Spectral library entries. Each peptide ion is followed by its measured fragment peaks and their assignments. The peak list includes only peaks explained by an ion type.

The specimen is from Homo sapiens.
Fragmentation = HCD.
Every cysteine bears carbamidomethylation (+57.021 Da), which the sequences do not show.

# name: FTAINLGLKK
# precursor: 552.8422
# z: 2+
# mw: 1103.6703
m/z;rel_int;assignment
120.0807;53;imm F
129.1021;14;y1-18
130.0860;4;y1-17
145.0967;4;TA-28 internal
147.1125;7;y1
173.0916;4;TA internal
221.1280;56;a2
228.1337;5;IN internal
231.1124;34;b2-18
242.1864;3;LK internal
249.1229;25;b2
257.1965;3;y2-18
275.2072;11;y2
285.1548;6;NLG internal
299.1701;4;AIN internal
302.1492;30;b3-18
320.1600;8;b3
388.2911;4;y3
393.2652;4;y7^2+
398.2386;6;INLG internal
428.7834;15;y8^2+
445.3122;17;y4
479.3073;24;y9^2+
543.8373;10;precursor-18^2+
558.3964;11;y5
655.4141;5;y6-17
672.4389;48;y6
785.5222;41;y7
839.5355;4;y8-17
856.5590;100;y8
957.6071;28;y9
Posterior probability: 0.99

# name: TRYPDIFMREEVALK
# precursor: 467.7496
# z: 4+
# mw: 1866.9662
m/z;rel_int;assignment
120.0810;61;imm F
129.1024;31;y1-18
130.0864;31;y1-17
136.0758;19;imm Y
147.1128;47;y1
213.0869;13;PD internal
241.1293;19;b2-17
242.1861;3;y2-18
258.1559;23;b2
260.1969;14;y2
317.1531;5;b5^2+
331.2338;9;y3
376.1495;5;YPD internal
393.2235;4;a3
403.2079;3;b3-18
404.1924;3;b3-17
421.2192;33;b3
430.3031;4;y4
488.2678;17;y8^2+
532.2513;3;RYPD internal
561.8024;30;y9^2+
618.3453;7;y10^2+
633.2989;100;b5
746.3823;15;b6
Posterior probability: 0.99

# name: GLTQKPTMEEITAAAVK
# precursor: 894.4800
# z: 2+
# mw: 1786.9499
m/z;rel_int;assignment
129.1021;64;y1-18
130.0863;10;y1-17
143.1178;46;a2
147.1125;25;y1
171.1124;52;b2
173.0923;9;TA internal
212.1022;11;TQ-18 internal
230.1130;69;TQ internal
246.1805;22;y2
254.1495;35;b3-18
272.1595;33;b3
382.2062;25;b4-18
388.2532;9;y4
459.1901;20;PTME internal
459.2918;11;y5
560.3373;12;y6
588.2307;31;PTMEE internal
673.4226;9;y7
701.3144;19;PTMEEI internal
1062.5482;9;y10
1260.6451;100;y12
Posterior probability: 0.99